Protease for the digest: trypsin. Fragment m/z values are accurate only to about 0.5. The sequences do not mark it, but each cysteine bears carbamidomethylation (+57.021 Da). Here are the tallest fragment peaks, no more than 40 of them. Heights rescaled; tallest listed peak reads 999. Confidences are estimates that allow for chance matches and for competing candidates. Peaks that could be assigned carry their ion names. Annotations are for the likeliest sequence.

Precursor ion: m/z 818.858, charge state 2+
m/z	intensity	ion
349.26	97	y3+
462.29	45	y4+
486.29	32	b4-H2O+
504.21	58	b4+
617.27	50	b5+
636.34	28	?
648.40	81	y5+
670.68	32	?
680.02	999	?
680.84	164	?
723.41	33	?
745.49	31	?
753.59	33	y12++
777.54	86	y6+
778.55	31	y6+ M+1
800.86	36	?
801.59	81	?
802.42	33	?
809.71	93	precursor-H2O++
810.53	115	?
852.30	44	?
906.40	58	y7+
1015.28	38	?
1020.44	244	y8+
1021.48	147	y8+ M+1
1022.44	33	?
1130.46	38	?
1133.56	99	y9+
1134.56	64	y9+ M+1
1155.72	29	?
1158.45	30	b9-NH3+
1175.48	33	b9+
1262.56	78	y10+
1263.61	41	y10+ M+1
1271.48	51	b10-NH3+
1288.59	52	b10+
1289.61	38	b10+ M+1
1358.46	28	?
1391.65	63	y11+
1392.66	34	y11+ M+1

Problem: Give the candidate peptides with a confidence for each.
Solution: MNEEINEEWISDK
Probability: 99%